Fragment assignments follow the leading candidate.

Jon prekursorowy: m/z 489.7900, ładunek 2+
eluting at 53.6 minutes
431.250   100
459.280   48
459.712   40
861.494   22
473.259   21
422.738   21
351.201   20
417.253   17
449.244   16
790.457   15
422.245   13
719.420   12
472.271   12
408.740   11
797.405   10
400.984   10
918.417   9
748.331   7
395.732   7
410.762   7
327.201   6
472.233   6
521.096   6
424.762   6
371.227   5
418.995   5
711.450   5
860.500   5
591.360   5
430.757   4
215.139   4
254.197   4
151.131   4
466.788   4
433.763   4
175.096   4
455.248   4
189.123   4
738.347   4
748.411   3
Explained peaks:
  189.123 y(2) +AV
  591.360 b(6)
  719.420 b(7) +Q
  790.457 b(8) +A
  395.732 b(8)++
  861.494 b(9) +A
  431.250 b(9)++
  422.245 b(9)-H2O++
  422.738 b(9)-NH3++
Best hit: GLLHGLQAAV (strong)
PTMs: none | Formula: C44H75N13O12 | Error: -0.4 ppm | Share of listed intensity explained: 39% | Backbone bonds with an ion: 4 of 9 | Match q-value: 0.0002 | Protein: Rho guanine nucleotide exchange factor 2 (ARHGEF2, Q92974)

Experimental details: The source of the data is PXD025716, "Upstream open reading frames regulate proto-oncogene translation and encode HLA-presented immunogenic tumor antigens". Sample from Homo sapiens. The sample: material: CD34-enriched hematopoietic progenitor cells from mobilized blood; clinical group: benign (no hematological malignancy); extract: HLA class I peptides (W6/32 immunoaffinity); method: nano-LC-MS/MS, Orbitrap Fusion Lumos, CID, positive. Digestion: none; peptides measured without protease treatment. Frag. method: CID.